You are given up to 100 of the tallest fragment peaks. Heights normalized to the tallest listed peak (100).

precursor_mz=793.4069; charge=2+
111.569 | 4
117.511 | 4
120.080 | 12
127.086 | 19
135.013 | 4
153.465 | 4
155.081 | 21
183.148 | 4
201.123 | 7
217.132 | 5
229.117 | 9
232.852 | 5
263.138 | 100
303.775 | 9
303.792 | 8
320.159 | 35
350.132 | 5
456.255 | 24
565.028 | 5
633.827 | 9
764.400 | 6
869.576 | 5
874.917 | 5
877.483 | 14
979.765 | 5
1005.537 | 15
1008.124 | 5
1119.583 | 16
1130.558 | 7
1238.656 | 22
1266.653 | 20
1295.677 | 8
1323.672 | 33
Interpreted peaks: [(263.14, "y2+"), (320.16, "y3+"), (1130.56, "y10+"), (229.12, "b2+"), (456.26, "b4+"), (764.40, "b7+"), (877.48, "b8+"), (1005.54, "b9+"), (1119.58, "b10+"), (1266.65, "b11+"), (633.83, "b11++"), (1323.67, "b12+"), (201.12, "a2+"), (1238.66, "a11+"), (1295.68, "a12+"), (127.09, "internal GP-CO"), (155.08, "internal GP"), (120.08, "imm(F)")]
Candidate sequences:
  VEARPPNIQNFGPF | almost certain
Modifications: none; Monoisotopic mass: 1584.8049 Da; Precursor mass error: -3.5 ppm; Matched intensity: 83%; Bond coverage: 8 of 13; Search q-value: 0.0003; From protein: Fibronectin type III domain-containing protein-like (LOC116286544, A0A6P8GZP3); Measured neutral mass: 1584.799 Da; Residues whose order the peaks leave open: V1-E2, A3-R4, P5-N7, P13-F14

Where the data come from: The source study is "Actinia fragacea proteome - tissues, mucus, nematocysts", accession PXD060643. The sample was sourced from Actinia fragacea. Conditions of this sample: extract: SDT buffer protein extract, trypsin digest. The enzyme used for digestion was trypsin. Mass spectrometer: Q Exactive HF. Fragmentation method: HCD.